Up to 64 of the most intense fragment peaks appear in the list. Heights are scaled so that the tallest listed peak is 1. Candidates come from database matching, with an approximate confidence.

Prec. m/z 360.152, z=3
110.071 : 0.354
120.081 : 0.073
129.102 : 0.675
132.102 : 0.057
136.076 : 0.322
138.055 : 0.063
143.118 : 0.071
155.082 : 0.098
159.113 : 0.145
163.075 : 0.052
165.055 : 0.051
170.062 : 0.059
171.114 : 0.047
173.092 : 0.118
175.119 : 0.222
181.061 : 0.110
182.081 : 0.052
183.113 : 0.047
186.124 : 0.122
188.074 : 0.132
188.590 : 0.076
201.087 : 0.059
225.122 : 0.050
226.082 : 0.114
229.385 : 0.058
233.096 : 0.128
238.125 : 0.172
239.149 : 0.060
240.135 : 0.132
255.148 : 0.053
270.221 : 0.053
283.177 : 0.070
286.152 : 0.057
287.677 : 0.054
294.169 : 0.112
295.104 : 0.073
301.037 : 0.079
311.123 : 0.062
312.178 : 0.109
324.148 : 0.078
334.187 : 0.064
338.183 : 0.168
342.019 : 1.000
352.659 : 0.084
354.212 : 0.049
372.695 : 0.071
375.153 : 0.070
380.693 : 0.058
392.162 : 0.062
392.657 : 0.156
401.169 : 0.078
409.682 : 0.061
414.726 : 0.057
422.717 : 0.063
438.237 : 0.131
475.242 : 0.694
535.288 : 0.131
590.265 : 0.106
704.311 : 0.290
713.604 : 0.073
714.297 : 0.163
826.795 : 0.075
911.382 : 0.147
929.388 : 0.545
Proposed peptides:
1. MENGGDHRY (high)
Theoretical neutral mass: 1077.4298 Da
Intensity explained: 35%
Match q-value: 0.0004
Organism: Homo sapiens
Identified fragments: 110.07 is immonium H, 136.08 is immonium Y, 182.08 is y1, 233.10 is a2, 238.13 is y3^2+, 324.15 is y5^2+, 338.18 is y2, 352.66 is y6^2+, 401.17 is y7-NH3^2+, 409.68 is y7^2+, 475.24 is y3, 590.27 is y4, 704.31 is y6, 929.39 is y8-H2O

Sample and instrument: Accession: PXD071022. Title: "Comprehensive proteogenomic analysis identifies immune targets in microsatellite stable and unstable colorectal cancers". Biological source: Homo sapiens. Experimental condition: material: primary tumor tissue (colon); clinical group: colorectal adenocarcinoma; extract: HLA class I peptides (W6/32 immunoprecipitation). No protease was used to prepare these peptides. The experiment used Orbitrap Ascend as its mass spectrometer.